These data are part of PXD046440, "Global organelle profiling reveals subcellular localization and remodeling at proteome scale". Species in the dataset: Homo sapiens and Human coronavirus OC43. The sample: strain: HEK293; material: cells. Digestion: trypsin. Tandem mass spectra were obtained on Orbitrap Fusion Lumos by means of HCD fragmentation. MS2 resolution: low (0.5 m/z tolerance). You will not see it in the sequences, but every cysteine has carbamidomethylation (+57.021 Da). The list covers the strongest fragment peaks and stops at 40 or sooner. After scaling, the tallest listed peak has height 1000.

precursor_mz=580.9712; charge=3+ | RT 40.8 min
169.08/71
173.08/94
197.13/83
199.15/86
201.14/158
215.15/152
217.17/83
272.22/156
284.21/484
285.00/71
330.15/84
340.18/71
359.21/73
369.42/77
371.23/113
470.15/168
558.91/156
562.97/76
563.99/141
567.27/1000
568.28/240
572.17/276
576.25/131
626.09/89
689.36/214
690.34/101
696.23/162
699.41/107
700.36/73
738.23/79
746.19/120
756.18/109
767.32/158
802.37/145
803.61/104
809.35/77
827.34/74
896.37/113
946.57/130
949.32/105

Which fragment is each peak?
- y3, 371.23
- y4, 470.15
- y5, 567.27
- y5 2+, 284.21
- y6, 696.23
- y7, 767.32
- y8, 896.37
- b3, 330.15
- b5, 572.17
- y11-H2O 2+, 576.25
- b7-H2O, 756.18
- b8-H2O, 827.34
- y5 isotope, 568.28

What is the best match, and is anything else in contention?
{"ELSEITTAEAEPVVPR": "near certain"}

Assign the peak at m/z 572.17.
Ion: b5. m/z: 572.17. Corresponds to the first 5 residues (ELSEI), charge 1+.

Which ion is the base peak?
You are looking at y5 at m/z 567.27, which corresponds to the last 5 residues (PVVPR), charge 1+.

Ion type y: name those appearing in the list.
y3, y4, y5, y6, y7 and y8.

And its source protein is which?
Hamartin (TSC1, Q92574, Homo sapiens), residues 485 to 500.